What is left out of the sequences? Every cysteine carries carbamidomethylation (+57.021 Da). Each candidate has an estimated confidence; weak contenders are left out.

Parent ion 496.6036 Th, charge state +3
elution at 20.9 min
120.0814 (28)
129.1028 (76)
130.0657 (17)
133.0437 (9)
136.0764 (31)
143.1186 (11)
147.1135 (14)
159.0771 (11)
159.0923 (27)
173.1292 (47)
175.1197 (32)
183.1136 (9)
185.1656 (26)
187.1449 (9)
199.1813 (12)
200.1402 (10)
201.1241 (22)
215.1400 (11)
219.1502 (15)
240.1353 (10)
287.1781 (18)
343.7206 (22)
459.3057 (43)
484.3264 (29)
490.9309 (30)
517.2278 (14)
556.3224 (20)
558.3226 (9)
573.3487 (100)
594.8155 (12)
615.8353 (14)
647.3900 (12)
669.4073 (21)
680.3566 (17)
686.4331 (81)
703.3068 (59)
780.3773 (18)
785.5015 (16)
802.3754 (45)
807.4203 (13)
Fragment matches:
imm(W): 159.09
y(1): 175.12
b(2)-18: 240.14
y(5)^2: 287.18
y(6)^2: 343.72
y(4): 459.31
precursor-17^3: 490.93
b(5): 517.23
y(5)-17: 556.32
y(10)^2: 558.32
y(5): 573.35
y(11)^2: 615.84
y(6)-17: 669.41
y(12)^2: 680.36
y(6): 686.43
b(6): 703.31
y(7): 785.50
b(7): 802.38
Leading candidate: KEDGSWVLNGVKR 99%
Mods: none
Mass error: -0.2 ppm
Explained intensity: 57%
Measured neutral mass: 1486.789 Da

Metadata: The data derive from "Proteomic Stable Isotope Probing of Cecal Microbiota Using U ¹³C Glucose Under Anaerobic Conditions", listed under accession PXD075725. Sample conditions: organism: mouse cecal microbiota; treatment: 100% U-13C glucose labelling; medium: deoxygenated M9 medium with 0.3 g/L sodium thioglycolate; setting: anaerobic incubation. Enzymatic digestion was performed using trypsin. For these measurements the instrument was Orbitrap Fusion Lumos and fragmentation was done by HCD.